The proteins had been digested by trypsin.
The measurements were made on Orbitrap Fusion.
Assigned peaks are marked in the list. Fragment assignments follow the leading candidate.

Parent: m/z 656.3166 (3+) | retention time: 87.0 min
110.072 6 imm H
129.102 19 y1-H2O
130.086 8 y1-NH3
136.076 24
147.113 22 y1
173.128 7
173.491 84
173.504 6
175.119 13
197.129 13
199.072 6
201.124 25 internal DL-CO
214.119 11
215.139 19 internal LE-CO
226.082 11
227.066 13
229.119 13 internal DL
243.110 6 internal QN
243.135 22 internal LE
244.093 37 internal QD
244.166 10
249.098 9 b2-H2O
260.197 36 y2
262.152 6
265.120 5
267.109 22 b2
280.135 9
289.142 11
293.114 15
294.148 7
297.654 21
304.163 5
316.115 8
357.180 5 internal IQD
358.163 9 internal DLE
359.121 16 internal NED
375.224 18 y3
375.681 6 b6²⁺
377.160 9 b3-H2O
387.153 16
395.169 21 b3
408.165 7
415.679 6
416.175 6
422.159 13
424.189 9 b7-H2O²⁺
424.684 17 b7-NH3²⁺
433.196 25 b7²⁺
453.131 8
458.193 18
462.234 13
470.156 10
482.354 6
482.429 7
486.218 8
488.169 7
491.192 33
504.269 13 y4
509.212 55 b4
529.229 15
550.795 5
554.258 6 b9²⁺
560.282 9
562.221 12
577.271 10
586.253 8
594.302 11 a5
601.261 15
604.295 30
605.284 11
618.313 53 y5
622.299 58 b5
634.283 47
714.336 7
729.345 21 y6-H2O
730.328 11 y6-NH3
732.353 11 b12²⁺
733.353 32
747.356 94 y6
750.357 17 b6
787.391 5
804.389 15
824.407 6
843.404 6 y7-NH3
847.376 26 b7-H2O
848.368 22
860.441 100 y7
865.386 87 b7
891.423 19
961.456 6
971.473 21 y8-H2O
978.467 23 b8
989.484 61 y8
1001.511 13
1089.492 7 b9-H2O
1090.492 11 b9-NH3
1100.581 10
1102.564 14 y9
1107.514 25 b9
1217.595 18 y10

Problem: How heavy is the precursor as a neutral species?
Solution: Result 1965.928 Da; calc: (m/z − 1.00728) × 3.

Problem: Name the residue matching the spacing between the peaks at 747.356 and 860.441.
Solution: The residue mass of leucine or isoleucine (L/I) is 113.084, which matches the gap of 113.085.

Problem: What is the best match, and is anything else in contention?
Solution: EHQNIQDLEIENEDLK
Estimated probability: 0.99